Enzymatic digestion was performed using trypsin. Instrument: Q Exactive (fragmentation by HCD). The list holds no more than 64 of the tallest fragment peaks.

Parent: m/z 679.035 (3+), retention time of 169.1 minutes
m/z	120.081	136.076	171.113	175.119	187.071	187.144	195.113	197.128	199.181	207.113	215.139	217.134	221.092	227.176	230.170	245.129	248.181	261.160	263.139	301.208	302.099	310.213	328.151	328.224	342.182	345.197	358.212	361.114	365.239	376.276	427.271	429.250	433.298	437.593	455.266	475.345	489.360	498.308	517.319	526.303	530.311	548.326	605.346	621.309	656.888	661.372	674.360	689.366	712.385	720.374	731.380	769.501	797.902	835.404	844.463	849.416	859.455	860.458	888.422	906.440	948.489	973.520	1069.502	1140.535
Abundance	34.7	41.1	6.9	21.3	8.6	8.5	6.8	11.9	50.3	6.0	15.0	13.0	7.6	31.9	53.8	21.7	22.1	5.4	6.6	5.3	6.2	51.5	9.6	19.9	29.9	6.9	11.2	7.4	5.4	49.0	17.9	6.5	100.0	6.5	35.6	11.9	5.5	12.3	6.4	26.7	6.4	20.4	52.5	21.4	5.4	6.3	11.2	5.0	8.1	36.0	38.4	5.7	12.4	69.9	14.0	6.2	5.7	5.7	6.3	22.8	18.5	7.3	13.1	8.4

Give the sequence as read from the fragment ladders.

The neutral mass is 2034.083 Da for the 3+ precursor at m/z 679.035.

y series, read from the C-terminus, starting from water plus a proton (19.018):
y1 376.276: +357.258 = K(+229.16)
y2 433.298: +57.022 = G
y3 548.326: +115.028 = D
y4 605.346: +57.020 = G
y5 720.374: +115.028 = D
y6 849.416: +129.042 = E
y7 906.440: +57.024 = G
y8 1069.502: +163.062 = Y
y9 1140.535: +71.033 = A
From the last y ion to the whole peptide (MH+): 894.56 = an open gap

b fragments, read from the N-terminus, starting with one proton (1.007):
b2 227.176: +226.169 = possibly L/I + L/I
b3 328.224: +101.048 = T

Between the cleavages of b 328.224 and y 1140.535, by the precursor mass: 567.34 = an open gap

That gives (226.169 Da)T(567.34 Da)AYGEDGDGK(tmt); these steps do not settle the rest.

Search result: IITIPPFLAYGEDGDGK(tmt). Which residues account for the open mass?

- II: calculated 226.168, observed 226.169
- IPPFL: calculated 567.342, observed 567.34
Peptide mass: 2034.088 Da (calculated).

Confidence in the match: 0.99
Peak identities:
y1	376.276
y2	433.298
y3	548.326
y4	605.346
y5	720.374
y6	849.416
y7	906.440
y8	1069.502
y9	1140.535
y13^2	797.902
b2	227.176
b3	328.224
y3-H2O	530.311
y7-H2O	888.422
b3-H2O	310.213
a2	199.181
GE internal	187.071
IT-CO internal	187.144
PP internal	195.113
IT-H2O internal	197.128
IT internal	215.139
PF-CO internal	217.134
YG internal	221.092
PF internal	245.129
FL internal	261.160
GED internal	302.099
PPF internal	342.182
PFL internal	358.212
PFLA internal	429.250
IPPF internal	455.266
PPFLA internal	526.303
PPFLAY internal	689.366
immonium F	120.081
immonium Y	136.076
whole tag	230.170